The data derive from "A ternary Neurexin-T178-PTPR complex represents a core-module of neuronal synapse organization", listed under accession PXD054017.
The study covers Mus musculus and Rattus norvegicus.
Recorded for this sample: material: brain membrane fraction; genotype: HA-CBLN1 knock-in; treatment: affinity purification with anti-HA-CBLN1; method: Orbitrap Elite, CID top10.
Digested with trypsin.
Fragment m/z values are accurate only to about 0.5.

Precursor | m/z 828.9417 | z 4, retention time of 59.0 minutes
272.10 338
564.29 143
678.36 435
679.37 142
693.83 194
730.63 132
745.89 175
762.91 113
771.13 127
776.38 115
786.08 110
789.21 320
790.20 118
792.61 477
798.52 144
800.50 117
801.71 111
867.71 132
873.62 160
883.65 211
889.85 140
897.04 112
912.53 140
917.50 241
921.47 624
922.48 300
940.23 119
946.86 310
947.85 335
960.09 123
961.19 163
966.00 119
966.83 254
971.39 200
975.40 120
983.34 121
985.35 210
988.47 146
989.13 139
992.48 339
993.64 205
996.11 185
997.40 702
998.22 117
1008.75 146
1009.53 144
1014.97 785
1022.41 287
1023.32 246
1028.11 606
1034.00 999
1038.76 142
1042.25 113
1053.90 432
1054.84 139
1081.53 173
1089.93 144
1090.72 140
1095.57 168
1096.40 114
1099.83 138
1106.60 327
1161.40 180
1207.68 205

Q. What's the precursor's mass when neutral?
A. Using (m/z − 1.00728) × 4, the mass is 3311.738 Da.

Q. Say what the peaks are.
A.
1034.00 y26+++
1014.97 b26+++
997.40 b17++
921.47 y7
678.36 y5
1053.90 b18++
992.48 y8
272.10 y2
947.85 b16++
1106.60 y9
922.48 y7 M+1
966.83 y24+++
883.65 b15++
1207.68 y10
1161.40 b20++
564.29 y4
679.37 y5 M+1
912.53 y15++

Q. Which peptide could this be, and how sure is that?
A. TINSPLRPNQVIRFEKVITNANENYEPR
Probability correct: 99%